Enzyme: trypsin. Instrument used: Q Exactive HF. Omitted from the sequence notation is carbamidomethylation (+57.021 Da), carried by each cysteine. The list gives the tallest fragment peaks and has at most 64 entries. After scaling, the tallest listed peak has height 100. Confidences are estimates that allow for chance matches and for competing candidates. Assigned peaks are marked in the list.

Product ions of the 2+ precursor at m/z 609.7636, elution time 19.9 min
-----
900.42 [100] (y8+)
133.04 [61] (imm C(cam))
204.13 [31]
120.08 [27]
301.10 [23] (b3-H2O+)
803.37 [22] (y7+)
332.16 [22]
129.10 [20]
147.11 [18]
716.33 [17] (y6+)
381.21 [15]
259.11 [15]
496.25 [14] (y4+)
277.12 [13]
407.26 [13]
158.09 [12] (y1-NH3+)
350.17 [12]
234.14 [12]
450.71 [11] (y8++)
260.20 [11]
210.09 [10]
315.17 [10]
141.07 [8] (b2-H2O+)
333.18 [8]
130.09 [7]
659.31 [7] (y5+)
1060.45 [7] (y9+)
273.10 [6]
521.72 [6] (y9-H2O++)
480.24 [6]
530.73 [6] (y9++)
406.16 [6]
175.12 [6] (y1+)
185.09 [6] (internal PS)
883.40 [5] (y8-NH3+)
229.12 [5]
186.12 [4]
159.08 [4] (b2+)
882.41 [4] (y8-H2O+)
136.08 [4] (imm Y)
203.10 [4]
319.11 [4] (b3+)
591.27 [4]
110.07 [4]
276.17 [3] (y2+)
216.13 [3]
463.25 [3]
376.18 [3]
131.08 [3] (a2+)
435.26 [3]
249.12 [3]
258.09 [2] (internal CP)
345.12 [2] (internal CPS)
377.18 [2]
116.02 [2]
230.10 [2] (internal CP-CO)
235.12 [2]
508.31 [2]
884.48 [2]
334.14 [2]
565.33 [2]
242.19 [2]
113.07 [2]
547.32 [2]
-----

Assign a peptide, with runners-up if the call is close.
GTCPSGYGYTR - 0.99

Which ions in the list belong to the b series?
b2 and b3.

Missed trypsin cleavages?
Missed sites: 0.

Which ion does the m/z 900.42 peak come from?
For m/z 900.42, the assignment is y8+: the last 8 residues (PSGYGYTR), charge 1+.